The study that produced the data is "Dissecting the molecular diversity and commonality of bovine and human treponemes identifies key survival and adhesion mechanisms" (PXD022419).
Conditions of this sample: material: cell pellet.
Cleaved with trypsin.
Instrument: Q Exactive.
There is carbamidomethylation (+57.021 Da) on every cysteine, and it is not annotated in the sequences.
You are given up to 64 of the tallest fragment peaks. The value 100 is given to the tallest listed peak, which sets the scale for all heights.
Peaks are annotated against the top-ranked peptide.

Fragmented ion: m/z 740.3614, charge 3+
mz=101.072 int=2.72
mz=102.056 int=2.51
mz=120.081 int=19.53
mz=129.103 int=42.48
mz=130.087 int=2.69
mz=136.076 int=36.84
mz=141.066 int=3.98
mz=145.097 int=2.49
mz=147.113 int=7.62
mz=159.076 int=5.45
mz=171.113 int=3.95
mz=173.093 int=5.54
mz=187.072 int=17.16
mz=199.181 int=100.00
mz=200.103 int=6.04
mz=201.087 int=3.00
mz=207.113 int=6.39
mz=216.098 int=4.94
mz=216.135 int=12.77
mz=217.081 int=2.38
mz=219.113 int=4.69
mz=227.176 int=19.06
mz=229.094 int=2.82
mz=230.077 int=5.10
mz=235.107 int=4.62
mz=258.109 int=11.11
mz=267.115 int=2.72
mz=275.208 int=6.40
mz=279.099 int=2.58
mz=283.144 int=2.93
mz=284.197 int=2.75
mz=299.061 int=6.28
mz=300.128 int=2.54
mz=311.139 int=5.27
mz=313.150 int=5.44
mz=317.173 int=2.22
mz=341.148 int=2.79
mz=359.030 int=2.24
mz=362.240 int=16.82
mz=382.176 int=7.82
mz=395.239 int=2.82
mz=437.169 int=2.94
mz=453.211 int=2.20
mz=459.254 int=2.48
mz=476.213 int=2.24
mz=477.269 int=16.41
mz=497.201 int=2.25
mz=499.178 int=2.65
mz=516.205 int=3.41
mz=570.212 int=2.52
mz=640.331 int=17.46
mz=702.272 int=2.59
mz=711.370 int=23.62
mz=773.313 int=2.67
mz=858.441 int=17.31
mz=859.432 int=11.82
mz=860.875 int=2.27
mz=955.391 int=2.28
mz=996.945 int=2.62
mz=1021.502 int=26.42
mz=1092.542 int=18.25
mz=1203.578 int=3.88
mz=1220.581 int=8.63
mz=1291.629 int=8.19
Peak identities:
m/z 147.11: y(1)
m/z 275.21: y(2)
m/z 362.24: y(3)
m/z 477.27: y(4)
m/z 640.33: y(5)
m/z 711.37: y(6)
m/z 858.44: y(7)
m/z 1021.50: y(8)
m/z 1092.54: y(9)
m/z 1220.58: y(10)
m/z 1291.63: y(11)
m/z 996.95: y(18)^2
m/z 227.18: b(2)
m/z 284.20: b(3)
m/z 129.10: y(1)-H2O
m/z 130.09: y(1)-NH3
m/z 459.25: y(4)-H2O
m/z 1203.58: y(10)-NH3
m/z 199.18: a(2)
m/z 145.10: internal-AT-CO
m/z 159.08: internal-GE-CO
m/z 171.11: internal-IG
m/z 173.09: internal-AT
m/z 187.07: internal-GE
m/z 200.10: internal-AQ
m/z 201.09: internal-EA
m/z 207.11: internal-AY-CO
m/z 216.14: internal-SK
m/z 217.08: internal-TD
m/z 219.11: internal-FA
m/z 229.09: internal-NN
m/z 230.08: internal-DN
m/z 235.11: internal-AY
m/z 258.11: internal-GEA
m/z 279.10: internal-YD
m/z 283.14: internal-YF-CO
m/z 300.13: internal-NNA
m/z 311.14: internal-YF
m/z 382.18: internal-AYF
m/z 437.17: internal-AYDS
m/z 453.21: internal-AYFA
m/z 497.20: internal-FAYD
m/z 101.07: Q immonium
m/z 102.06: E immonium
m/z 120.08: F immonium
m/z 136.08: Y immonium
Best candidate: IIGEATDNNAQAYFAYDSKK (secure)
PTMs: none
Chemical formula: C98H147N25O34
Bonds covered: 13 of 19
Precursor neutral mass: 2218.062 Da
Residues the ladder does not order: E4-N9